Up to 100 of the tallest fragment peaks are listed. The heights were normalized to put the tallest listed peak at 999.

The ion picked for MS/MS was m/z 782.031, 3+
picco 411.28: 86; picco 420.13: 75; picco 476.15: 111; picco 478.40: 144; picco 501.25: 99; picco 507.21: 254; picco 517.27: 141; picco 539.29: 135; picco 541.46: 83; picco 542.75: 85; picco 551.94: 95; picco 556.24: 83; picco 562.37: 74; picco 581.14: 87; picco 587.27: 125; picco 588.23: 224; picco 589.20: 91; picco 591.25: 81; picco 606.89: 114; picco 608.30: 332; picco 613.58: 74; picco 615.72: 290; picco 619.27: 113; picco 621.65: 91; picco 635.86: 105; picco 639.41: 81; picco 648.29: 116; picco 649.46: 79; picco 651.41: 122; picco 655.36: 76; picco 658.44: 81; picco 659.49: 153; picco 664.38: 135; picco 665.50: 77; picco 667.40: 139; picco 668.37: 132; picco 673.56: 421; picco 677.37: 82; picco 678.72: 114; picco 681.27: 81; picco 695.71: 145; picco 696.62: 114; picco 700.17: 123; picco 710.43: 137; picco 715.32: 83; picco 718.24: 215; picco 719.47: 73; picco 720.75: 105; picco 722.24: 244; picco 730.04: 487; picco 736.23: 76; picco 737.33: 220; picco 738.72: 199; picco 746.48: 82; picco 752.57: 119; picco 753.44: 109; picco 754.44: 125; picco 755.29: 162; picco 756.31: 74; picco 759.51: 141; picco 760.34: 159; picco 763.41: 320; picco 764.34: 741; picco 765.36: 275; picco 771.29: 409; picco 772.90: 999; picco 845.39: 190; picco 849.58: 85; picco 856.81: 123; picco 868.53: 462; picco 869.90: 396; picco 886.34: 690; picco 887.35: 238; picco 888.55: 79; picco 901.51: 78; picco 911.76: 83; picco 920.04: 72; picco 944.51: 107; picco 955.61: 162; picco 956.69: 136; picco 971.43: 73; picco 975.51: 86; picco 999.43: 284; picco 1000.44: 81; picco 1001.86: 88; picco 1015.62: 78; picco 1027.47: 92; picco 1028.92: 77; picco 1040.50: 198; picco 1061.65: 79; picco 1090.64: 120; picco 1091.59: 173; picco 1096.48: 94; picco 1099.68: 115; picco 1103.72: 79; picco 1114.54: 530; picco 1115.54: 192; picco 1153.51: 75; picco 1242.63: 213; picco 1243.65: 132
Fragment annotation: y(4) (420.13) | b(9)++ (478.40) | y(5) (507.21) | b(10)++ (551.94) | b(5) (587.27) | y(6)-NH3 (591.25) | y(6) (608.30) | b(11)++ (615.72) | b(12)++ (673.56) | b(13)++ (730.04) | b(7)-H2O (737.33) | y(13)++ (738.72) | b(7) (755.29) | b(7) iso1 (756.31) | y(7) (771.29) | b(8) (868.53) | y(8) (886.34) | y(8) iso1 (887.35) | y(9) (999.43) | y(9) iso1 (1000.44) | b(18)++ (1027.47) | b(20)++ (1099.68) | y(10) (1114.54) | y(10) iso1 (1115.54) | y(11) (1242.63) | y(11) iso1 (1243.65)
Likeliest peptide: SYAHQPALSFQDLDYTSEGSK - confident, 99%
Elemental formula: C103H150N26O37; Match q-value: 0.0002; From protein: Hydrolase, alpha/beta fold family (MXAN_0220, Q1DFS1); Position in protein: 24-44; Organism: Myxococcus xanthus

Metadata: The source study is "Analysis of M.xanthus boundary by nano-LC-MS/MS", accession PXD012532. Organism of origin: Myxococcus xanthus DK 1622. Recorded for this sample: strain: DK1622; material: colony cells from interaction zone; medium: CTT agar (1.5%); pairing: wild type with wild type (non-boundary); genotype: wild type. Proteolysis was carried out with trypsin. Fragment spectra were generated by CID and measured on LTQ Orbitrap Velos. Fragment tolerance: 0.5 m/z.